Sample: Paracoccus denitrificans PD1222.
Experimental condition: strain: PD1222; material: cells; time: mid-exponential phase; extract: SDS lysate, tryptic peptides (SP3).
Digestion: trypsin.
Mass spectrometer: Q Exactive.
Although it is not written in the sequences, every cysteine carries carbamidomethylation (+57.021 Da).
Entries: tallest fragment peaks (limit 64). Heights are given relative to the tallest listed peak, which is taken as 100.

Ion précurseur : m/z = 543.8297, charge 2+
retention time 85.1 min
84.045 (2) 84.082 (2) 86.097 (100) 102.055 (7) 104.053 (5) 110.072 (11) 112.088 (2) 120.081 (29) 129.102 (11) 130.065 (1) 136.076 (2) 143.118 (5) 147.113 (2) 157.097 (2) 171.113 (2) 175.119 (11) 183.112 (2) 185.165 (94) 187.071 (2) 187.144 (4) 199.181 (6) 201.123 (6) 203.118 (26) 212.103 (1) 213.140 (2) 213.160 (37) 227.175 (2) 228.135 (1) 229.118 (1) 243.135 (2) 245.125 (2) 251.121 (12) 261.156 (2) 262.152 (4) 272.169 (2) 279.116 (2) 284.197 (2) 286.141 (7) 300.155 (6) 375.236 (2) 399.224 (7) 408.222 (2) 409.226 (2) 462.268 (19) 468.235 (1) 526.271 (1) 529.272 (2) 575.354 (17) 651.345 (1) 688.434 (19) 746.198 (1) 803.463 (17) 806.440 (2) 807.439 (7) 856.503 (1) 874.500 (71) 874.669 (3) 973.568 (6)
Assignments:
y1 175.12
y2 262.15
y3 375.24
y4 462.27
y5 575.35
y6 688.43
y7 803.46
y8 874.50
y9 973.57
b2 213.16
b3 284.20
b4 399.22
y2-NH3 245.13
a2 185.17
internal-VA-CO 143.12
internal-VA 171.11
internal-LS-H2O 183.11
internal-AD 187.07
internal-LL-CO 199.18
internal-LS 201.12
internal-LL 227.18
internal-DL 229.12
internal-VAD 286.14
internal-ADL 300.16
Imm-L/I 86.10
Imm-R-NH3 112.09
Best match: LVADLLSLSR, probability 0.99
Formula: C48H87N13O15
Calculated mass: 1085.6445 Da
Bond coverage: 9 of 9
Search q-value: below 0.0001
Source protein: histidine kinase (Pden_3938, A1B910)
Residues: 169-178
Taxon: Paracoccus denitrificans
Stretches of unproven order: none